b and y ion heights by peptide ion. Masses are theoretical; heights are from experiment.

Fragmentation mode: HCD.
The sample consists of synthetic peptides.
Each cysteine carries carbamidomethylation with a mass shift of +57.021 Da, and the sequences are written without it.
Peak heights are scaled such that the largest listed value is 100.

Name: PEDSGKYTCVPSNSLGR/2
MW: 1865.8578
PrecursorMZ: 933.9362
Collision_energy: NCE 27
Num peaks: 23
342.130 15 b3
429.162 6 b4
432.257 3 y4
486.183 4 b5
546.299 4 y5
614.278 31 b6
691.348 3 y12 2+
730.384 100 y7
763.375 36 y14 2+
777.341 22 b7
820.888 26 y15 2+
829.453 13 y8
878.389 6 b8
885.410 10 y16 2+
989.483 23 y9
1038.420 5 b9
1090.531 49 y10
1137.488 50 b10
1253.594 61 y11
1381.689 5 y12
1438.711 4 y13
1525.743 6 y14
1635.732 3 b15

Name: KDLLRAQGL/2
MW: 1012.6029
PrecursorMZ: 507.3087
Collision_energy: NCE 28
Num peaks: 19
132.102 5 y1
189.123 10 y2
244.129 14 b2
317.182 2 y3
349.221 1 b6 2+
357.213 7 b3
385.748 1 y7 2+
388.219 2 y4
413.251 18 b7 2+
441.761 11 b8 2+
470.297 3 b4
544.320 18 y5
626.398 4 b5
657.404 27 y6
697.436 4 b6
770.488 51 y7
825.494 6 b7
882.516 2 b8
885.515 100 y8

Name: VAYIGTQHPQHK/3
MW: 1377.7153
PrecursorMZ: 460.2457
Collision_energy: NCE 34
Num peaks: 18
147.113 29 y1
171.113 62 b2
255.145 3 y4 2+
284.172 33 y2
334.176 20 b3
387.704 4 y6 2+
412.230 5 y3
438.228 8 y7 2+
466.738 85 y8 2+
509.283 100 y4
523.281 61 y9 2+
604.812 40 y10 2+
640.331 26 y11 2+
646.342 20 y5
774.401 8 y6
875.448 8 y7
932.470 77 y8
1045.554 13 y9